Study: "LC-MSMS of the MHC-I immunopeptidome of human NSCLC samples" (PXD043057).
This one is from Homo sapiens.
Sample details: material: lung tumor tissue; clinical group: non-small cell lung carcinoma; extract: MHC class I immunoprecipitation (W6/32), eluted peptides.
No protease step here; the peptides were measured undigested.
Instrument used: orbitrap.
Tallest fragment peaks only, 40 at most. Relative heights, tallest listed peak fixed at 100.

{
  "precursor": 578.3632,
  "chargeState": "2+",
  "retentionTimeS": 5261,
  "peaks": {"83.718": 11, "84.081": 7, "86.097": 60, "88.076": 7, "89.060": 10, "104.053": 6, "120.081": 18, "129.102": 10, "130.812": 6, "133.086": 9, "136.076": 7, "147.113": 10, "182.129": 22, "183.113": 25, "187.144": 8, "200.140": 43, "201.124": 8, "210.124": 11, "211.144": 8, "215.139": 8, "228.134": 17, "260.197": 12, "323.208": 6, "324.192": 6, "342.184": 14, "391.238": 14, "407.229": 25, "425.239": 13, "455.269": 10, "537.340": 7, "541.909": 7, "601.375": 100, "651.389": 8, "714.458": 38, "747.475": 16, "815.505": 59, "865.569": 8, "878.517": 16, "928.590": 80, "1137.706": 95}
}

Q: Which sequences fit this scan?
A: QVLTLPLMLK, confident, 99%

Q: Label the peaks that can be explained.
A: 147.113 = y1, 260.197 = y2, 391.238 = y3, 601.375 = y5, 714.458 = y6, 815.505 = y7, 928.590 = y8, 228.134 = b2, 129.102 = y1-H2O, 210.124 = b2-H2O, 323.208 = b3-H2O, 324.192 = b3-NH3, 425.239 = b4-NH3, 537.340 = b5-H2O, 747.475 = b7-H2O, 878.517 = b8-H2O, 200.140 = a2, 187.144 = int LT-CO, 211.144 = int LP, 215.139 = int LT, 342.184 = int PLM, 455.269 = int LPLM, 84.081 = imm. K-NH3, 86.097 = imm. L/I, 104.053 = imm. M

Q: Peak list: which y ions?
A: y1, y2, y3, y5, y6, y7 and y8.

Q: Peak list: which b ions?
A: b2.